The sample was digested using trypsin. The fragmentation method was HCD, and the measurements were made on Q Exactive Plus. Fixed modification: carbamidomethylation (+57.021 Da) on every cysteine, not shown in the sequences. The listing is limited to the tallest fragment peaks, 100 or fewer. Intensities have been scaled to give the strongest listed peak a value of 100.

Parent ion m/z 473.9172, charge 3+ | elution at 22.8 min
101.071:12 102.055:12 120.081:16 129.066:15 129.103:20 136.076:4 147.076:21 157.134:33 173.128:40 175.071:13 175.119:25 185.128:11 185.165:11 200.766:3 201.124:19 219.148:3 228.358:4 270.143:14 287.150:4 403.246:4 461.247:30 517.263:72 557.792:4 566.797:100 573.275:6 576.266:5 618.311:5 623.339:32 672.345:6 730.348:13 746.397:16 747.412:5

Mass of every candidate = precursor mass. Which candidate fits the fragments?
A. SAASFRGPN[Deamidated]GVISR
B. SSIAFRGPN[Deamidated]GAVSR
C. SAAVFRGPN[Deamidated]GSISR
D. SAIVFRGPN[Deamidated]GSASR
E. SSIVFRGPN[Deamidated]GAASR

Option E: SSIVFRGPN[Deamidated]GAASR. Match counts for b and y ions: 1 for A, 4 for B, 1 for C, 1 for D and 8 for E.

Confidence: very strong, 98%
Ion assignments: 566.797 y11^2+, 517.263 y10^2+, 173.128 int. SI-28, 623.339 y12^2+, 461.247 y5, 175.119 y1, 147.076 a2, 201.124 int. SI, 120.081 imm. F, 129.066 int. GA, 270.143 b3-18, 175.071 b2, 730.348 y8, 101.071 int. GA-28, 747.412 b7, 557.792 y11-18^2+, 403.246 int. VFR